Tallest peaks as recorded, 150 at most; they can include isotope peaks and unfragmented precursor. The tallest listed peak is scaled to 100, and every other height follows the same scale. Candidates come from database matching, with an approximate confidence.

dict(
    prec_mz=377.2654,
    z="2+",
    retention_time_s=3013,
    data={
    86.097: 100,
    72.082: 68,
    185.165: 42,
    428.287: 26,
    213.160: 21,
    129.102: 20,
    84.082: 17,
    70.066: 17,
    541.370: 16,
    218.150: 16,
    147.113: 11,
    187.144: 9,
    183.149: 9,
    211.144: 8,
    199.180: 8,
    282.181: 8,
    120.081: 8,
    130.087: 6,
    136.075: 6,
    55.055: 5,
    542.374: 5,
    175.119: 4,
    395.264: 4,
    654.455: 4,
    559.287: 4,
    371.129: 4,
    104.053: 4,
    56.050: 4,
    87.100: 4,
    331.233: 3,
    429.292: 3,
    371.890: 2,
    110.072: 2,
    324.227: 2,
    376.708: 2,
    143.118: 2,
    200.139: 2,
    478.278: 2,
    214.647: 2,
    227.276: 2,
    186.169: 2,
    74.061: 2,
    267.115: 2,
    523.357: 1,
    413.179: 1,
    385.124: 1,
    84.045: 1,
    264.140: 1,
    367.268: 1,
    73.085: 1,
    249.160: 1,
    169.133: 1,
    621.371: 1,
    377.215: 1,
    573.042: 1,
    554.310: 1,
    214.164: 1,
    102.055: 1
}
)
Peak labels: {"147.11": "y1", "218.15": "y2", "331.23": "y3", "428.29": "y4", "214.65": "y4²⁺", "541.37": "y5", "654.46": "y6", "213.16": "b2", "129.10": "y1-H2O", "130.09": "y1-NH3", "200.14": "y2-H2O", "185.17": "a2", "183.15": "internal LP-CO", "211.14": "internal LP", "282.18": "internal PIA", "324.23": "internal LLP", "395.26": "internal LPIA", "70.07": "P immonium", "72.08": "V immonium", "84.08": "K-NH3 immonium", "86.10": "L/I immonium", "73.09": "V immonium iso1", "87.10": "L/I immonium iso1", "186.17": "a2 iso1", "214.16": "b2 iso1", "429.29": "y4 iso1", "542.37": "y5 iso1"}
Candidate: VLLPIAK, almost certain
Error: +0.3 ppm
Measured neutral mass: 752.516 Da

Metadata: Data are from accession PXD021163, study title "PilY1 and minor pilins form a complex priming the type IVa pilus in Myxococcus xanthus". The sample was obtained from Myxococcus xanthus DK 1622. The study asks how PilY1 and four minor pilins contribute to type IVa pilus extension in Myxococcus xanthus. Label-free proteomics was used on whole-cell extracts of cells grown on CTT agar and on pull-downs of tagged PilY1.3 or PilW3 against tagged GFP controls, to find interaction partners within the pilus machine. The sample: strain: DK1622 derivative. Protease used: trypsin. Instrument = Q Exactive.